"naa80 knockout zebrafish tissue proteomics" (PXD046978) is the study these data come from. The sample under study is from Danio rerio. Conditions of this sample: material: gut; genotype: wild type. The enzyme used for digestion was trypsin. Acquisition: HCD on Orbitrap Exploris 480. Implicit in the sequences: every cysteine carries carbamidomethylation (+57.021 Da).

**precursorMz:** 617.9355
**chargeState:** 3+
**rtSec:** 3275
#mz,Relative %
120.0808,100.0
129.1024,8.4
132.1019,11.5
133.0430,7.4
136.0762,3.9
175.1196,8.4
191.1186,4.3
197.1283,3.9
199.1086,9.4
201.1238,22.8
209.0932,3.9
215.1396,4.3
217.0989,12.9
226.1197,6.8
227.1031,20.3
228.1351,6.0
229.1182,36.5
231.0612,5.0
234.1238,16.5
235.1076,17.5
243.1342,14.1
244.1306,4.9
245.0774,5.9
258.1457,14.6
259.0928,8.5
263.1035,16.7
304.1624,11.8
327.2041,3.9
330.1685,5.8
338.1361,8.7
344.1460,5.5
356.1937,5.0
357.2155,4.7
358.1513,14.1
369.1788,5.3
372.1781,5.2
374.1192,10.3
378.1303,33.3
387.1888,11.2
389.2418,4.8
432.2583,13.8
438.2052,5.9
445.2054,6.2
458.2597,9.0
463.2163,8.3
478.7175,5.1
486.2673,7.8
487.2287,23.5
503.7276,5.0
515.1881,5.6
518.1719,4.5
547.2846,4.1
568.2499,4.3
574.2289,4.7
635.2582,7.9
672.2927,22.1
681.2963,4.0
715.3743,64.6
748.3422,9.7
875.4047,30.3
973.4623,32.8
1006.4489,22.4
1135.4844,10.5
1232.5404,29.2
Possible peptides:
* FDDIEPEMCPADKER (99%)
Intensity explained: 66%
Bonds covered: 12 of 14
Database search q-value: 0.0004
Taxon: Danio rerio
Order taken from the database: F1-D2, P10-A11
Fragment matches: 175.1196 -> y1, 304.1624 -> y2, 432.2583 -> y3, 547.2846 -> y4, 715.3743 -> y6, 875.4047 -> y7, 438.2052 -> y7^2, 1006.4489 -> y8, 503.7276 -> y8^2, 1135.4844 -> y9, 568.2499 -> y9^2, 1232.5404 -> y10, 681.2963 -> y11^2, 263.1035 -> b2, 378.1303 -> b3, 672.2927 -> y11-18^2, 235.1076 -> a2, 199.1086 -> internal-EP-28, 201.1238 -> internal-DI-28, 209.0932 -> internal-EP-18, 215.1396 -> internal-IE-28, 227.1031 -> internal-EP, 229.1182 -> internal-DI, 231.0612 -> internal-DD, 243.1342 -> internal-IE, 244.1306 -> internal-DK, 258.1457 -> internal-KE, 344.1460 -> internal-DDI, 518.1719 -> internal-PEMC, 120.0808 -> imm. F, 133.0430 -> imm. C(cam)